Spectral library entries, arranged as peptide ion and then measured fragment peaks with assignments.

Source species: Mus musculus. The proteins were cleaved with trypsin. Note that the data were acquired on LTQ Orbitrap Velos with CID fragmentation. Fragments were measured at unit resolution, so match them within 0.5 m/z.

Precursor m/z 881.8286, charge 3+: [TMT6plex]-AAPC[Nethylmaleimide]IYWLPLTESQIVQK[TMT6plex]
376.32	261	y1+
377.36	62	y1+ isotope
468.13	74	?
486.63	65	?
487.43	109	?
490.25	95	?
504.34	247	y2+
505.38	65	y2+ isotope
567.99	142	?
580.47	181	?
603.37	479	y3+
604.40	113	y3+ isotope
636.95	72	?
637.81	55	?
641.70	160	?
656.31	119	?
657.41	105	?
677.71	123	?
686.62	186	y10++
706.95	94	?
716.47	155	y4+
717.50	65	y4+ isotope
741.95	84	b10++
743.54	280	?
747.13	61	?
751.38	66	?
769.52	86	?
770.50	77	?
771.21	62	?
783.79	66	?
788.47	61	?
789.56	85	?
793.38	94	?
794.34	84	?
810.38	80	b5+
831.25	78	?
844.56	119	y5+
845.66	60	y5+ isotope
848.13	86	b12-H2O++
868.48	91	?
870.03	315	?
871.12	87	?
873.42	87	?
896.54	59	?
901.53	70	?
907.27	59	?
913.25	211	?
914.51	87	y6-NH3+
931.53	90	y6+
932.60	66	y6+ isotope
941.29	59	?
945.25	114	?
946.30	61	?
951.13	110	?
955.58	78	?
968.90	63	?
969.75	58	?
973.40	179	b6+
974.74	515	?
975.61	254	?
976.58	57	?
980.92	54	?
984.73	70	?
996.35	104	?
997.61	124	?
998.56	65	?
1006.65	105	?
1012.77	181	?
1013.58	139	?
1021.35	999	b15++
1022.11	414	?
1022.98	73	?
1048.06	118	?
1056.28	61	?
1057.22	112	?
1061.59	75	?
1064.97	69	?
1070.84	456	b16++
1071.59	146	?
1113.14	175	?
1135.23	80	?
1151.50	106	?
1155.59	85	?
1159.45	176	b7+
1160.54	152	b7+ isotope
1161.53	84	?
1187.06	79	?
1189.69	55	?
1235.74	67	?
1236.86	84	?
1243.61	79	?
1244.76	130	?
1245.72	80	?
1272.51	747	b8+
1273.54	677	b8+ isotope
1274.53	173	?
1275.55	59	?
1312.78	65	?
1371.73	126	y10+
1372.76	69	y10+ isotope
Confidence in the match: 99%

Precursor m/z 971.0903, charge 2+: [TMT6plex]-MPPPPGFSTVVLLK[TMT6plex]
333.22	13	?
361.19	55	b1+
362.27	14	b1+ isotope
376.32	17	?
489.32	15	?
490.33	11	?
602.35	13	?
694.27	270	y11++
695.13	58	?
701.56	11	?
702.46	14	?
742.37	25	y12++
743.06	93	?
744.05	20	?
768.38	15	?
790.95	157	y13++
791.61	999	?
792.95	22	?
793.60	15	?
825.30	11	?
826.61	10	?
848.71	11	?
868.03	12	?
924.81	35	?
933.02	13	?
950.34	46	?
982.04	11	?
988.64	10	?
995.76	10	?
1032.86	12	?
1036.00	11	?
1065.41	13	?
1069.02	12	?
1083.28	19	?
1111.42	14	?
1115.69	13	?
1177.26	13	?
1237.11	18	?
1269.07	12	?
1277.19	10	?
1290.03	10	?
1290.76	18	?
1386.78	25	y11+
1387.80	40	?
1484.83	53	?
1566.92	15	?
1580.83	51	y13+
1581.84	220	?
1582.97	37	?
1583.84	15	?
1786.91	15	?
Confidence in the match: 99%

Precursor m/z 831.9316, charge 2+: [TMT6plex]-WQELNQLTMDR
388.21	67	a1+
404.20	65	y3-NH3+
416.29	204	b1+
421.19	46	y3+
433.29	42	?
505.29	56	?
506.12	48	?
514.81	82	?
516.26	50	a2+
522.23	99	y4+
544.27	254	b2+
545.20	34	b2+ isotope
559.16	52	?
562.53	37	?
571.48	35	?
604.24	37	?
613.19	48	?
621.84	58	?
635.39	111	y5+
645.39	92	a3+
672.61	39	?
673.37	493	b3+
674.37	79	b3+ isotope
745.07	52	?
760.50	143	?
761.36	54	?
763.35	86	y6+
765.74	48	?
766.49	84	?
775.38	41	?
786.43	300	b4+
787.33	35	b4+ isotope
788.29	36	?
792.65	38	?
800.87	107	?
802.07	56	?
803.32	75	?
809.53	794	?
810.74	277	?
811.82	62	?
814.60	71	?
817.05	46	?
821.65	43	?
822.82	191	precursor-H2O++
823.43	307	?
824.32	125	?
855.59	35	?
860.35	53	y7-NH3+
872.72	37	?
877.46	198	y7+
878.51	39	y7+ isotope
882.60	39	?
900.41	232	b5+
901.43	54	b5+ isotope
917.40	45	?
990.45	420	y8+
991.39	120	y8+ isotope
992.41	72	?
1000.47	44	a6+
1017.76	78	?
1028.53	364	b6+
1029.52	68	b6+ isotope
1030.47	55	?
1056.73	96	?
1101.53	48	y9-H2O+
1113.63	47	a7+
1119.48	336	y9+
1120.39	58	y9+ isotope
1121.48	43	?
1141.53	394	b7+
1142.60	79	b7+ isotope
1143.64	51	?
1198.62	49	?
1224.61	60	b8-H2O+
1229.58	97	y10-H2O+
1230.50	165	y10-NH3+
1231.43	46	y10-NH3+ isotope
1242.60	225	b8+
1243.53	48	b8+ isotope
1247.52	578	y10+
1248.55	88	y10+ isotope
1249.57	63	?
1355.57	43	b9-H2O+
1373.74	62	b9+
1433.58	243	?
1434.65	59	?
1435.57	48	?
1471.65	67	b10-NH3+
1487.69	38	?
1488.69	999	b10+
1489.65	163	b10+ isotope
1490.67	189	?
1491.70	35	?
1504.66	146	?
1505.63	298	?
1506.59	332	?
1507.64	328	?
1508.62	349	?
1509.63	89	?
1510.71	70	?
Confidence in the match: 99%

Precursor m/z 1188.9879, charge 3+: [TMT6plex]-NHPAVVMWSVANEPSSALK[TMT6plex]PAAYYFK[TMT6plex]
481.30	200	b2+
583.01	131	b8++
630.43	79	?
649.39	93	b4+
749.45	106	?
793.39	96	?
833.12	128	b13++
847.74	131	?
848.87	110	?
858.95	96	y11++ or b20+++
906.51	100	?
907.45	84	?
951.27	411	y13++
951.94	268	?
952.78	87	?
978.60	222	b7+
994.82	88	?
1004.20	114	b17++
1006.59	93	?
1015.44	244	?
1016.35	113	?
1026.76	94	?
1050.81	117	?
1069.62	134	?
1072.75	167	y15++
1085.10	96	?
1087.52	116	?
1088.51	999	y7+
1089.46	285	y7+ isotope
1090.51	191	?
1094.66	138	?
1095.62	152	?
1096.59	173	?
1101.51	83	?
1108.23	202	y16++
1109.94	94	?
1111.99	107	?
1130.06	108	?
1136.78	265	?
1141.03	137	?
1143.18	107	?
1144.62	108	?
1145.61	123	?
1154.33	82	?
1155.43	83	?
1156.67	275	?
1157.49	121	?
1158.83	175	?
1164.52	143	b8+
1166.57	193	?
1167.43	307	?
1168.32	212	?
1170.94	83	?
1171.90	171	?
1172.69	118	?
1199.83	89	?
1200.84	101	?
1223.66	95	?
1224.88	282	?
1236.65	118	?
1238.91	273	?
1239.67	423	b19++
1240.58	228	?
1247.71	97	?
1255.21	130	?
1281.56	149	?
1282.75	98	?
1294.11	140	y19++
1295.67	119	?
1321.58	87	?
1355.43	107	?
1360.01	103	y20++
1371.68	89	?
1376.11	88	?
1409.97	123	?
1410.70	82	?
1421.70	108	b11+
1424.50	109	?
1441.28	204	?
1470.73	86	?
1494.21	114	y23++
1520.94	90	?
1534.30	109	?
1535.65	100	b12+
1542.94	721	y24++
1544.09	244	?
1544.80	80	?
1558.77	151	y9+
1595.35	122	b25++
1604.53	181	?
1630.23	89	?
1664.73	196	b13+
1665.75	116	b13+ isotope
1666.75	105	?
1704.10	242	?
1705.25	344	?
1706.22	90	?
1707.15	96	?
1900.86	109	?
1902.02	143	?
Confidence in the match: 99%

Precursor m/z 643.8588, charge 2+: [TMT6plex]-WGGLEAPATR
230.16	208	?
259.18	37	y2-NH3+
294.24	29	?
366.34	38	?
376.27	35	?
378.30	55	?
384.05	31	?
388.30	88	a1+
409.22	30	?
416.28	213	b1+
427.21	157	y4-NH3+ or y9-H2O++
444.25	141	y4+
473.28	102	b2+
480.22	31	?
496.51	30	?
498.37	61	?
515.34	999	y5+
516.36	79	y5+ isotope
530.27	164	b3+
564.28	31	?
565.25	60	?
569.53	34	?
570.29	54	?
575.12	34	?
576.23	32	?
580.88	48	?
584.74	91	?
586.38	250	?
587.24	76	?
590.92	103	?
591.88	50	?
597.76	34	?
601.41	110	?
606.81	81	?
609.38	34	?
612.80	120	?
613.46	36	?
615.46	142	a4+
616.76	45	?
619.15	56	?
622.04	220	?
623.23	229	?
624.01	33	?
626.02	128	?
627.75	134	?
629.15	425	?
629.91	90	?
630.86	35	?
631.84	77	?
633.52	73	?
634.87	224	precursor-H2O++
637.92	123	?
661.47	29	?
663.64	80	?
670.03	29	?
713.12	30	?
719.91	47	?
722.88	42	?
724.08	37	?
728.45	61	?
743.09	40	?
744.48	153	?
755.52	57	?
756.51	38	?
757.43	77	y7+
772.35	962	b5+
773.43	142	b5+ isotope
777.61	69	?
806.60	53	?
808.04	48	?
809.30	35	?
814.38	150	y8+
815.34	81	y8+ isotope
817.59	36	?
842.59	31	?
843.41	574	b6+
844.43	78	b6+ isotope
850.61	30	?
871.43	641	y9+
872.38	105	y9+ isotope
878.22	63	?
879.20	39	?
886.28	47	?
887.20	69	?
910.19	61	?
910.96	137	?
946.17	203	?
947.61	30	?
1011.54	179	b8+
1015.48	30	?
1057.45	254	?
1068.63	30	?
1094.60	40	b9-H2O+
1112.51	126	b9+
1128.51	111	?
1129.50	301	?
1130.48	199	?
1131.51	199	?
1132.56	254	?
1133.59	34	?
Confidence in the match: 99%